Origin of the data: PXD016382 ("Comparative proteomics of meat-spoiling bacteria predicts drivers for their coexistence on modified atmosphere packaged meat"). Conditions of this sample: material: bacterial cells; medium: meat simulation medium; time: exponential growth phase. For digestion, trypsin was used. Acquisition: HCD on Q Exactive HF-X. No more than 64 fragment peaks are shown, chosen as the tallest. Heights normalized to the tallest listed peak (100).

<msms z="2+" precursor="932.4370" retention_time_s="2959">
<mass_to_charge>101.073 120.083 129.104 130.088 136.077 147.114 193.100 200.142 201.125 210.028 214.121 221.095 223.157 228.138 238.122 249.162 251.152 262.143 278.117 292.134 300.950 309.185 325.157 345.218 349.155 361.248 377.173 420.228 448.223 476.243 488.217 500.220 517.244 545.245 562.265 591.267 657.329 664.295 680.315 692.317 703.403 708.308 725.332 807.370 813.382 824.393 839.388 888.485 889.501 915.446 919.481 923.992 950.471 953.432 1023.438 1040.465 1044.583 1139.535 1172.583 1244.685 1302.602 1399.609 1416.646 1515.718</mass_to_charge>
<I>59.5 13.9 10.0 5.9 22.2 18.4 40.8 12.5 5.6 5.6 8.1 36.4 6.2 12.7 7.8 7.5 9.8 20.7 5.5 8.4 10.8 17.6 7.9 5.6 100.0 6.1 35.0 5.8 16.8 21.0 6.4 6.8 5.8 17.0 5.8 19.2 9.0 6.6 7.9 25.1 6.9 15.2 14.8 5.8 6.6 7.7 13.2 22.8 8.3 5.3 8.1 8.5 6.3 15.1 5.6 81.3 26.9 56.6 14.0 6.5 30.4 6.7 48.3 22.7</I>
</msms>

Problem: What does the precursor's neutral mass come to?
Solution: The expression (m/z − 1.00728) × 2 evaluates to 1862.859 Da.

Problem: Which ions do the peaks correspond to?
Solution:
- 101.073: imm Q
- 120.083: imm F
- 129.104: y1-H2O
- 130.088: y1-NH3
- 136.077: imm Y
- 147.114: y1
- 193.100: a2
- 200.142: int. QV-CO
- 214.121: int. VN
- 221.095: b2
- 228.138: int. QV
- 262.143: y2
- 278.117: int. NY
- 292.134: int. YQ
- 349.155: b3
- 377.173: y3
- 420.228: a4
- 448.223: b4
- 476.243: y4
- 545.245: b5-NH3
- 562.265: b5
- 591.267: y5
- 692.317: y6
- 708.308: b6-NH3
- 725.332: b6
- 807.370: b7-NH3
- 813.382: y14-H2O^2
- 839.388: y7
- 953.432: y8
- 1023.438: y9-NH3
- 1040.465: y9
- 1139.535: y10
- 1302.602: y11
- 1399.609: y12-NH3
- 1416.646: y12
- 1515.718: y13

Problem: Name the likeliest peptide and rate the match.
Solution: GYQVNYVSNFTDVDDK
ID confidence: near certain

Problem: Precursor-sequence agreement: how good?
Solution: m/z (calc) = 932.4234; error = +14.6 ppm.